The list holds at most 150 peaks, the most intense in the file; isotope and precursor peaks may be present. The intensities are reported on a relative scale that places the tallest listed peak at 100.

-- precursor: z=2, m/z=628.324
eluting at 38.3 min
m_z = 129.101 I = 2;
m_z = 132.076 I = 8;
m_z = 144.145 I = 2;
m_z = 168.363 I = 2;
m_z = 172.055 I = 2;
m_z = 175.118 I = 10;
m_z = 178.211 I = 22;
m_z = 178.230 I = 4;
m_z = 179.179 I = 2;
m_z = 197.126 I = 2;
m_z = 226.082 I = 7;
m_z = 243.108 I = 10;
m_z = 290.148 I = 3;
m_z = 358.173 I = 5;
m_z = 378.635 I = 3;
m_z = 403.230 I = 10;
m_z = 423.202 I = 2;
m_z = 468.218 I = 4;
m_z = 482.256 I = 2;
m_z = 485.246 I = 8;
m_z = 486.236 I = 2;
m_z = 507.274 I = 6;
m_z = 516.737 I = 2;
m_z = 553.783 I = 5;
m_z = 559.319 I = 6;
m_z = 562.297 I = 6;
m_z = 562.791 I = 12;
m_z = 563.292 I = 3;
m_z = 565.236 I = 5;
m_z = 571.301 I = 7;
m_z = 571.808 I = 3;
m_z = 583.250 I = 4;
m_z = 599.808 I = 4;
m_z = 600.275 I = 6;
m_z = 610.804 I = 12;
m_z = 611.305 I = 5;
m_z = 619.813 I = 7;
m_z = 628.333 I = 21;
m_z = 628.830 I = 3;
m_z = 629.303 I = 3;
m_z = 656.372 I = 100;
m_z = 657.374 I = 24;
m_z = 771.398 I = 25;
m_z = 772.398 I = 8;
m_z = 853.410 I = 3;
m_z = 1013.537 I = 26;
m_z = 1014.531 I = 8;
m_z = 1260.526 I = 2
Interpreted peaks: 175.118 = y1, 226.082 = b2-NH3, 243.108 = b2, 290.148 = y2, 358.173 = internal K[GG]D, 403.230 = y3, 468.218 = b3-NH3, 485.246 = b3, 507.274 = y8^2+, 559.319 = y5, 562.297 = y9-H2O^2+, 562.791 = y9-NH3^2+, 563.292 = y9-NH3^2+ iso1, 571.301 = y9^2+, 571.808 = y9^2+ iso1, 583.250 = b4-NH3, 600.275 = b4, 619.813 = parent-NH3^2+, 656.372 = y6, 657.374 = y6 iso1, 771.398 = y7, 772.398 = y7 iso1, 853.410 = b7, 1013.537 = y8, 1014.531 = y8 iso1
Sequence: NQK[GG]DPGVLDR (prob. 99%)
Share of listed intensity explained: 73%
Bond coverage: 8 of 9
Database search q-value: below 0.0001
Species: Homo sapiens
Observed mass: 1254.633 Da

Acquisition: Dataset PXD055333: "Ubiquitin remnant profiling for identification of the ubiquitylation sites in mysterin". This one is from Homo sapiens. Sample details: strain: HEK293T; material: cells; genotype: mysterin wild type overexpression; extract: K-ε-GG ubiquitin remnant peptide enrichment. Proteolysis was carried out with trypsin. Spectra were recorded on Orbitrap Fusion Lumos using HCD fragmentation.